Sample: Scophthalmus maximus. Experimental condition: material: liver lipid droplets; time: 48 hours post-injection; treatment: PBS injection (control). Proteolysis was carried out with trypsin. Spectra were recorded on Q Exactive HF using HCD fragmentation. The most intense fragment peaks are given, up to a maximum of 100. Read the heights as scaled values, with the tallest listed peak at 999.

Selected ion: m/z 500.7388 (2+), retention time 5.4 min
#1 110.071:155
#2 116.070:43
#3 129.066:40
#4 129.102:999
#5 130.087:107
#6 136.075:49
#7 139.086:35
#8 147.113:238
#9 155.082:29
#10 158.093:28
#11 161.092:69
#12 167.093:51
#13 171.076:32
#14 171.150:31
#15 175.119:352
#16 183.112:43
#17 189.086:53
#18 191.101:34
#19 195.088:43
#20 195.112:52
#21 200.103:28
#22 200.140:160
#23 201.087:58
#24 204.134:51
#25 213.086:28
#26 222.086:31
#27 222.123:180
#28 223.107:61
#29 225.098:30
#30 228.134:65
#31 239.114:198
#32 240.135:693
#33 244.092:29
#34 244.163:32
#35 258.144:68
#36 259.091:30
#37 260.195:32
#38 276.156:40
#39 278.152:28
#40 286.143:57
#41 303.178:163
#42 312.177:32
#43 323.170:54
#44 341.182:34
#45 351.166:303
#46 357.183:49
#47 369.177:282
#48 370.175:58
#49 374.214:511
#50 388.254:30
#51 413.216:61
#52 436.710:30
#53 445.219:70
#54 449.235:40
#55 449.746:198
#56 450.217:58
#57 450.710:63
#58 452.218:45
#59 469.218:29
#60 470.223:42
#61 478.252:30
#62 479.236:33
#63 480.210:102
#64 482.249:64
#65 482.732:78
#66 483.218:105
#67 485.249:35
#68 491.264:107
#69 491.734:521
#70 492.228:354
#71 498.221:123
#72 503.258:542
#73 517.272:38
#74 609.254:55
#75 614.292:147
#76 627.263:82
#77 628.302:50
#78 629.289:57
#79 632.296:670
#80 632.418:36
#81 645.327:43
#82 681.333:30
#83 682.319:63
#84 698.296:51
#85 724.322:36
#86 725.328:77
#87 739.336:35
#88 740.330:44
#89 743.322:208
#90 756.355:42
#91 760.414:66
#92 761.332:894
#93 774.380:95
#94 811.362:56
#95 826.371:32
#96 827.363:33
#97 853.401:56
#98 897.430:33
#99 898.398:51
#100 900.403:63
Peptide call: [-17.0265]-QKEEEAQR
Certainty: 99%
Precursor error: +0.9 ppm
Matched intensity: 48%
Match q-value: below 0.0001
Fragment matches: 175.119 [y1], 303.178 [y2], 374.214 [y3], 503.258 [y4], 632.296 [y5], 445.219 [y7(2+)], 240.135 [b2], 369.177 [b3], 498.221 [b4], 627.263 [b5], 698.296 [b6], 158.093 [y1-NH3], 485.249 [y4-H2O], 614.292 [y5-H2O], 436.710 [y7-NH3(2+)], 222.123 [b2-H2O], 223.107 [b2-NH3], 351.166 [b3-H2O], 480.210 [b4-H2O], 609.254 [b5-H2O], 341.182 [a3], 470.223 [a4], 491.734 [prec-H2O(2+)], 492.228 [prec-NH3(2+)], 200.103 [AQ internal], 201.087 [EA internal], 258.144 [KE internal], 259.091 [EE internal]